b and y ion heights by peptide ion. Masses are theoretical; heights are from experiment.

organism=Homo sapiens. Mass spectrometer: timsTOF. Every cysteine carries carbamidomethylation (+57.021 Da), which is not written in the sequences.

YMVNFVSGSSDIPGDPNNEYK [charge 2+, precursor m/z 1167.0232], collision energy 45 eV
295.111; 100 (b2+)
310.176; 88 (y2+)
508.222; 81 (b4+)
655.291; 73 (b5+)
667.305; 50 (y5+)
754.359; 32 (b6+)
764.357; 92 (y6+)
841.391; 68 (b7+)
985.445; 69 (b9+)
1033.458; 72 (y9+)
1261.570; 34 (y11+)
1300.588; 66 (b12+)
1492.655; 34 (y14+)
1569.689; 56 (b15+)

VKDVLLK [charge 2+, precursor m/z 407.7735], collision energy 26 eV
260.197; 27 (y2+)
343.198; 11 (b3+)
373.281; 30 (y3+)
442.266; 30 (b4+)
472.349; 17 (y4+)
555.350; 30 (b5+)
587.376; 100 (y5+)
668.434; 13 (b6+)
715.471; 81 (y6+)

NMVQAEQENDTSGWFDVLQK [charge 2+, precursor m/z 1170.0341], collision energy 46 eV
246.091; 100 (b2+)
275.171; 71 (y2+)
345.159; 85 (b3+)
388.255; 80 (y3+)
544.255; 51 (b5+)
801.356; 81 (b7+)
930.399; 61 (b8+)
935.499; 68 (y7+)
992.520; 26 (y8+)
1079.552; 50 (y9+)
1180.600; 43 (y10+)
1666.771; 37 (y14+)

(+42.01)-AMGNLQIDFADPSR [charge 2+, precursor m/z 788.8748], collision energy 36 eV
302.117; 43 (b3+)
359.204; 44 (y3+)
416.160; 41 (b4+)
474.231; 35 (y4+)
529.244; 100 (b5+)
545.268; 38 (y5+)
657.302; 34 (b6+)
692.336; 34 (y6+)
770.387; 27 (b7+)
807.363; 20 (y7+)
920.447; 27 (y8+)
1032.482; 22 (b9+)
1048.506; 62 (y9+)
1161.590; 30 (y10+)
1218.546; 22 (b11+)
1275.633; 27 (y11+)
1332.654; 71 (y12+)

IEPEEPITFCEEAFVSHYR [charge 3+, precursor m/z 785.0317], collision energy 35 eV
243.134; 100 (b2+)
338.182; 67 (y2+)
598.272; 39 (b5+)
661.342; 45 (y5+)
722.819; 93 (y11++)
808.410; 36 (y6+)
878.412; 32 (y14++)
942.933; 47 (y15++)
1007.454; 28 (y16++)
1008.456; 56 (b17++)
1055.981; 86 (y17++)
1056.525; 32 (b9+)
1120.502; 44 (y18++)
1137.532; 38 (y9+)

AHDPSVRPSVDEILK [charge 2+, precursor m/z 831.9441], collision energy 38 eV
209.103; 100 (b2+)
324.130; 49 (b3+)
373.281; 47 (y3+)
502.324; 77 (y4+)
763.385; 57 (b7+)
860.437; 52 (b8+)
1046.538; 64 (b10+)
1056.605; 44 (y9+)
1290.607; 45 (b12+)
1454.785; 89 (y13+)

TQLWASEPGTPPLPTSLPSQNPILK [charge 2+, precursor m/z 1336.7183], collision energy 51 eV
343.198; 23 (b3+)
470.334; 20 (y4+)
529.277; 46 (b4+)
584.377; 42 (y5+)
600.314; 52 (b5+)
687.346; 65 (b6+)
799.467; 45 (y7+)
816.389; 100 (b7+)
896.520; 78 (y8+)
1009.604; 31 (y9+)
1071.510; 56 (b10+)
1096.636; 51 (y10+)
1294.737; 15 (y12+)
1378.700; 40 (b13+)
1601.926; 34 (y15+)